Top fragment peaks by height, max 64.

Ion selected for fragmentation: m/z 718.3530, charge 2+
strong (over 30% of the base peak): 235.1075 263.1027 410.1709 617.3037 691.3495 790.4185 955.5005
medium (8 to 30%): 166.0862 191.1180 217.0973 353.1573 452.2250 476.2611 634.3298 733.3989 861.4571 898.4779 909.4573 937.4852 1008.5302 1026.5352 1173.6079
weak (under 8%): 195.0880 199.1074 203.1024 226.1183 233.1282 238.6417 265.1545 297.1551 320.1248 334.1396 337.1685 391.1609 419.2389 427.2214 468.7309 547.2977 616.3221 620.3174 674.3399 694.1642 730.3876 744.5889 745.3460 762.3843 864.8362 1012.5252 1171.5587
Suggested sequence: FDFAGPAIHGSAVF, probability 99%
Intensity explained: 60%
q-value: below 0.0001
Protein: Non-selective voltage-gated ion channel VDAC2 (Vdac2, Q60930)
Protein positions: 143-156
Neutral mass: 1434.691 Da
Labelled peaks:
166.09	y1 +F
265.15	y2 +V
617.30	y6
730.39	y7 +I
898.48	y9 +PA
955.50	y10 +G
1026.54	y11 +A
1173.61	y12 +F
263.10	b2 +FD
410.17	b3 +F
1171.56	b12
937.49	y10-H2O
1008.53	y11-H2O
235.11	a2
195.09	int. HG
226.12	int. AGP
297.16	int. AGPA
334.14	int. DFA
353.16	int. HGSA
391.16	int. DFAG
419.24	int. PAIH
476.26	int. PAIHG

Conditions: These are peptides measured without any protease digest. Instrument of acquisition: Q Exactive.